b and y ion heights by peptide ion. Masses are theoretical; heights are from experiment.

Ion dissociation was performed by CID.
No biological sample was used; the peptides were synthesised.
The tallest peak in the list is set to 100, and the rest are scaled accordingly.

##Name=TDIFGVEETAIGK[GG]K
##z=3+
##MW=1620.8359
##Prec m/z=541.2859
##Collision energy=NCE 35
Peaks
217.082;17 = b2+
280.182;2 = y4++
330.166;9 = b3+
366.224;2 = y6++
389.251;3 = y2+
430.745;4 = y7++
446.272;24 = y3+
477.234;5 = b4+
495.267;6 = y8++
534.256;1 = b5+
559.356;19 = y4+
573.312;29 = y10++
630.393;7 = y5+
633.324;5 = b6+
646.846;62 = y11++
703.388;100 = y12++
731.441;3 = y6+
738.372;1 = b13++
760.901;9 = y13++
762.367;1 = b7+
860.484;1 = y7+
891.409;2 = b8+
1063.494;4 = b10+

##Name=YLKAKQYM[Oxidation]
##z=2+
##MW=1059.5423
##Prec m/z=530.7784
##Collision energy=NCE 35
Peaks
166.053;42 = y1+
238.647;24 = b4++
277.155;16 = b2+
329.117;29 = y2+
392.705;39 = y6++
405.250;8 = b3+
448.255;71 = b7++
449.247;47 = y7++
457.175;100 = y3+
476.287;8 = b4+
585.270;16 = y4+
656.307;29 = y5+
732.440;13 = b6+
784.402;34 = y6+
895.504;68 = b7+
897.486;5 = y7+

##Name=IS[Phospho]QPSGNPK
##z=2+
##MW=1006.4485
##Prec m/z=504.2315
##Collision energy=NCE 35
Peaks
244.166;14 = y2+
281.090;12 = b2+
300.161;4 = y6++
358.208;3 = y3+
364.190;5 = y7++
409.148;12 = b3+
415.230;7 = y4+
593.233;1 = b5+
599.315;100 = y6+
650.255;1 = b6+
727.373;18 = y7+
764.297;4 = b7+
894.372;7 = y8+

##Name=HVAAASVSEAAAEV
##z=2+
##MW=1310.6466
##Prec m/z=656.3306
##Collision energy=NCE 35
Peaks
247.129;3 = y2+
318.166;3 = y3+
389.203;1 = y4+
450.246;2 = b5+
460.240;2 = y5+
462.233;4 = b10++
497.751;24 = b11++
533.270;44 = b12++
589.283;41 = y6+
597.791;100 = b13++
636.346;5 = b7+
676.315;4 = y7+
723.378;2 = b8+
852.421;4 = b9+
862.415;1 = y9+
923.458;7 = b10+
994.495;18 = b11+
1065.532;18 = b12+

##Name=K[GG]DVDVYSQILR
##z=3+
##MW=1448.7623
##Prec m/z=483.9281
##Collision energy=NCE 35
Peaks
175.119;18 = y1+
201.147;1 = y3++
265.176;7 = y4++
286.637;2 = b4++
288.203;70 = y2+
308.692;45 = y5++
336.172;7 = b5++
358.172;4 = b2+
390.224;69 = y6++
401.287;81 = y3+
417.703;55 = b6++
439.758;27 = y7++
457.241;8 = b3+
461.219;72 = b7++
497.272;2 = y8++
525.249;32 = b8++
529.346;54 = y4+
546.806;1 = y9++
572.267;52 = b4+
581.791;60 = b9++
604.320;2 = y10++
616.378;99 = y5+
638.333;44 = b10++
671.336;100 = b5+
779.441;17 = y6+
834.399;36 = b6+
921.431;4 = b7+
1049.490;4 = b8+

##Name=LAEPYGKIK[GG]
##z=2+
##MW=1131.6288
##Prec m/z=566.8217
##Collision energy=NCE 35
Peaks
185.128;15 = b2+
261.156;11 = y1+
314.171;23 = b3+
361.713;6 = y5++
374.240;6 = y2+
410.240;48 = y6++
474.761;19 = y7++
502.335;4 = y3+
510.280;4 = y8++
559.356;8 = y4+
574.287;2 = b5+
631.309;2 = b6+
722.420;6 = y5+
759.404;3 = b7+
819.472;100 = y6+
872.488;8 = b8+
948.515;4 = y7+

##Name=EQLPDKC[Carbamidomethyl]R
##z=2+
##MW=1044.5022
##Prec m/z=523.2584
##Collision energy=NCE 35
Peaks
175.119;3 = y1+
258.108;19 = b2+
335.150;6 = y2+
338.166;20 = y5++
371.193;10 = b3+
394.708;14 = y6++
436.203;1 = b7++
458.737;22 = y7++
463.245;32 = y3+
578.271;5 = y4+
583.272;3 = b5+
675.324;100 = y5+
711.367;2 = b6+
788.408;26 = y6+
871.398;2 = b7+

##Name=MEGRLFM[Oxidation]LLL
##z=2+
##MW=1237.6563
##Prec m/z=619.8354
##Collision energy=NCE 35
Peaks
245.186;5 = y2+
261.090;6 = b2+
318.112;9 = b3+
358.270;4 = y3+
441.204;4 = b7++
461.283;8 = y7++
474.213;5 = b4+
489.794;32 = y8++
497.746;52 = b8++
505.305;6 = y4+
554.288;100 = b9++
587.297;8 = b5+
734.365;3 = b6+
765.458;1 = y6+
881.401;3 = b7+
978.581;3 = y8+
994.485;10 = b8+
1107.623;3 = y9+

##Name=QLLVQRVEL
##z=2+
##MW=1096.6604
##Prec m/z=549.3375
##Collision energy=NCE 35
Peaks
242.150;17 = b2+
261.145;8 = y2+
355.234;21 = b3+
360.213;4 = y3+
372.224;8 = y6++
419.269;8 = b7++
428.766;12 = y7++
454.302;12 = b4+
483.790;75 = b8++
485.308;8 = y8++
516.314;42 = y4+
644.373;100 = y5+
738.462;4 = b6+
743.441;54 = y6+
837.531;25 = b7+
856.525;46 = y7+